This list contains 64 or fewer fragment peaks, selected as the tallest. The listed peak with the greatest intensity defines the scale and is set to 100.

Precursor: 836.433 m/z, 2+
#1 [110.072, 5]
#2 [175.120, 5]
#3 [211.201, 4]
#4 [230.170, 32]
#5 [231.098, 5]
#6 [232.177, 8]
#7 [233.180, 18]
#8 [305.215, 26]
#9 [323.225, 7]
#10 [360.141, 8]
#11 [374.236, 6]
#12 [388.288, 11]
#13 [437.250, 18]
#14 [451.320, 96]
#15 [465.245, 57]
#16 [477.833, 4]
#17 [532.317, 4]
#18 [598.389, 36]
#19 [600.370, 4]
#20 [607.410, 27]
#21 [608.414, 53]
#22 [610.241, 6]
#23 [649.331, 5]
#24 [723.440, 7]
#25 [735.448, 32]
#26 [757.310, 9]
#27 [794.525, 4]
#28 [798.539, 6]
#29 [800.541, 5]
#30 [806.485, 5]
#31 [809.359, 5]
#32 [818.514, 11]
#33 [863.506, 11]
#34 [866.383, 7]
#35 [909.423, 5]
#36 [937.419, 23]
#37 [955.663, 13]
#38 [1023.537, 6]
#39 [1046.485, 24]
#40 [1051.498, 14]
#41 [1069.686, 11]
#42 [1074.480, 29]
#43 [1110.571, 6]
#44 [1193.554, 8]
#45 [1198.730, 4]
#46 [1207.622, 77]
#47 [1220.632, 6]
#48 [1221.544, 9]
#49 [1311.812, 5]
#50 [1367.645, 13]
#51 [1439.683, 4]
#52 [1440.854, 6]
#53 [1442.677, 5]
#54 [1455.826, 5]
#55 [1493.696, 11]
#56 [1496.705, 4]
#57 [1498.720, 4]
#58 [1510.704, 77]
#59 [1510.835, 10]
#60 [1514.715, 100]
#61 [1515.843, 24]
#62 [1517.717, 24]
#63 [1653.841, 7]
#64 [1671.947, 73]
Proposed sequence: (+304.21)-C(+57.02)PSC(+57.02)GAHFK(+304.21)
Match probability: 99%
Molecular formula: C60[13C]14H116N16[15N]4O19S2
Share of listed intensity explained: 43%
Backbone bonds with an ion: 8 of 8
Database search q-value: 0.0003
Observed mass: 1670.851 Da
Fragment ions: 110.072 = imm(H) | 305.215 = cleaved tag | 437.250 = a(1) | 451.320 = y(1) | 465.245 = b(1) | 598.389 = y(2) | 610.241 = int PSC(+57.02)GAH | 649.331 = b(3) | 735.448 = y(3) | 806.485 = y(4) | 809.359 = b(4) | 863.506 = y(5) | 866.383 = b(5) | 909.423 = a(6) | 937.419 = b(6) | 1023.537 = y(6) | 1046.485 = a(7) | 1074.480 = b(7) | 1110.571 = y(7) | 1193.554 = a(8) | 1207.622 = y(8) | 1221.544 = b(8)

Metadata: Species sampled: Python bivittatus. The protease used was trypsin. MS instrument: Q Exactive HF-X. Processing: isotope clusters collapsed and converted to charge 1; other peaks left as measured.